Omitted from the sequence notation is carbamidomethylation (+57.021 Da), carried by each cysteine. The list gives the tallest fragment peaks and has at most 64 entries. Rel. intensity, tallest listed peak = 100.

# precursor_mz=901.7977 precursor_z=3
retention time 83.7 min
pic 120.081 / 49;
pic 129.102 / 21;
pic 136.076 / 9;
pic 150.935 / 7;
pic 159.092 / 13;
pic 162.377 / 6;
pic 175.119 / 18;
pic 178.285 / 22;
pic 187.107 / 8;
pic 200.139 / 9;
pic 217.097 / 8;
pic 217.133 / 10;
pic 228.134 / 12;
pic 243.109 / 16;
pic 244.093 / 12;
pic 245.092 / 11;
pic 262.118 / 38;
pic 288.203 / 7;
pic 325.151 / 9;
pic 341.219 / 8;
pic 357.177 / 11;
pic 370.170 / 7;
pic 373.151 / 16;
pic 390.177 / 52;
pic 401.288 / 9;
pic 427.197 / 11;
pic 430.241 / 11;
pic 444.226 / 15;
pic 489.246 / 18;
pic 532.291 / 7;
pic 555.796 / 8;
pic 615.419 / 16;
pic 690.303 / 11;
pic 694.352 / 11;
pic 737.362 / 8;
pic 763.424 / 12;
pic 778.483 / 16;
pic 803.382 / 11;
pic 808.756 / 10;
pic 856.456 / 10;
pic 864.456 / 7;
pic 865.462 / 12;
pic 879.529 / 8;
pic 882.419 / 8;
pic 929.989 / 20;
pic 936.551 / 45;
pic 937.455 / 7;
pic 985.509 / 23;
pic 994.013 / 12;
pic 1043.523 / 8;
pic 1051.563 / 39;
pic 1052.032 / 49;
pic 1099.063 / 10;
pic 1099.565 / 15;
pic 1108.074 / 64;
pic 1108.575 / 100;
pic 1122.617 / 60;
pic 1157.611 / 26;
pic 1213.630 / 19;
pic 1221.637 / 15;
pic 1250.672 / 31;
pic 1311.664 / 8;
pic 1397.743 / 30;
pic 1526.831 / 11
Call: FNQVLDQFGEKFQADGTYTLIIR [confident, 99%]
Molecular formula: C124H187N31O37 | Mass error: +0.3 ppm | Bonds covered: 17 of 22 | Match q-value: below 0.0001 | Protein: 26S proteasome non-ATPase regulatory subunit 3 (PSMD3, O43242) | Protein positions: 375-397 | Organism: Homo sapiens | Stretches of unproven order: F1-N2, L5-D6, G9-E10, A14-D15, T19-L20
Assigned peaks: 120.081 (immonium F), 136.076 (immonium Y), 175.119 (y1+), 200.139 (internal QV-CO), 228.134 (internal QV), 243.109 (internal NQ), 244.093 (internal DQ), 245.092 (b2-NH3+), 262.118 (b2+), 288.203 (y2+), 341.219 (internal QVL), 357.177 (internal LDQ), 373.151 (b3-NH3+), 390.177 (b3+), 401.288 (y3+), 489.246 (b4+), 615.419 (y5+), 763.424 (y13++), 778.483 (y6+), 856.456 (y15++), 879.529 (y7+), 929.989 (y16++), 936.551 (y8+), 985.509 (y17-NH3++), 994.013 (y17++), 1099.063 (y19-H2O++), 1099.565 (y19-NH3++), 1108.074 (y19++), 1108.575 (y19++ iso1), 1122.617 (y10+), 1157.611 (y20++), 1221.637 (y21++), 1250.672 (y11+), 1397.743 (y12+)

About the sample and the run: Sampled organism(s): Homo sapiens. The sample: strain: U2OS; material: cells; genotype: overexpression of TMEM55B-GFP; extract: GFP immunoprecipitation, gel bands. Proteolysis was carried out with trypsin. For these measurements the instrument was Orbitrap Fusion Lumos and fragmentation was done by HCD.